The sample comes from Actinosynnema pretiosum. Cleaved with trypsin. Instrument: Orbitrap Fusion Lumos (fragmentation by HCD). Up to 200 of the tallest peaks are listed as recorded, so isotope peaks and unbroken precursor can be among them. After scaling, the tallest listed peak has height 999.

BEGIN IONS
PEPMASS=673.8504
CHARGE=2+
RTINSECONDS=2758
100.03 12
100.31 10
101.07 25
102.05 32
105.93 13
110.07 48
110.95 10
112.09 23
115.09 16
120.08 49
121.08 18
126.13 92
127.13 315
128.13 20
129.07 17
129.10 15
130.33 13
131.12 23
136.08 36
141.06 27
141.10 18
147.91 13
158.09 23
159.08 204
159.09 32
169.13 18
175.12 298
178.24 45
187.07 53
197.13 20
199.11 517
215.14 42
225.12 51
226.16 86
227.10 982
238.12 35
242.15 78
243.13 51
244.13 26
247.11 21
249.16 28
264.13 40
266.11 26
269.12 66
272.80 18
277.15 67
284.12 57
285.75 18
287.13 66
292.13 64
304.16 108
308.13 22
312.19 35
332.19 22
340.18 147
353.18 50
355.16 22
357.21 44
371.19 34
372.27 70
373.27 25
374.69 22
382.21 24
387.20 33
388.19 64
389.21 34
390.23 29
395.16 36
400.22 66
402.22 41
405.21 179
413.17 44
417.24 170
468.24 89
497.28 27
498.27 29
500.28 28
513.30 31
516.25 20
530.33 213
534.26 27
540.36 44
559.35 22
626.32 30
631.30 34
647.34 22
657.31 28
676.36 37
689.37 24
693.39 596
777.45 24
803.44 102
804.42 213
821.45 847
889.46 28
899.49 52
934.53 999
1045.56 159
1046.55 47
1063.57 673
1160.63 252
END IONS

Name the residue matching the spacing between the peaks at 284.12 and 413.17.
The spacing of 129.05 matches glutamate (E), whose residue mass is 129.04.

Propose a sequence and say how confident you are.
DAPEIQYLLER
Chance of being right: 99%

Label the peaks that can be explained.
101.07 immonium Q
102.05 immonium E
112.09 immonium R-NH3
136.08 immonium Y
158.09 y1-NH3
159.08 a2
175.12 y1
187.07 b2
199.11 int. PE-CO
215.14 int. EI-CO
225.12 int. EI-H2O
227.10 int. PE
242.15 int. IQ
243.13 int. EI
249.16 int. YL-CO
264.13 int. QY-CO
266.11 b3-H2O
277.15 int. YL
284.12 b3
287.13 y2-NH3
292.13 int. QY
304.16 y2
340.18 int. PEI
353.18 int. EIQ-H2O
371.19 int. EIQ
390.23 int. YLL
395.16 b4-H2O
400.22 y3-NH3
402.22 y6-H2O++
405.21 int. IQY
413.17 b4
417.24 y3
468.24 int. PEIQ
513.30 y4-NH3
530.33 y4
534.26 int. EIQY
631.30 int. PEIQY
676.36 y5-NH3
693.39 y5
803.44 y6-H2O
804.42 y6-NH3
821.45 y6
934.53 y7
1045.56 y8-H2O
1046.55 y8-NH3
1063.57 y8
1160.63 y9

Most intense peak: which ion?
m/z 934.53 corresponds to y7, i.e. the last 7 residues (IQYLLER), charge 1+.

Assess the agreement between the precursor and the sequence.
m/z calculated: 673.8512. Resulting error: -1.1 ppm.

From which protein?
Pyruvate dehydrogenase E1 component (aceE, A0AA45LD23), residues 468 to 478.

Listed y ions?
y1, y2, y3, y4, y5, y6, y7, y8 and y9.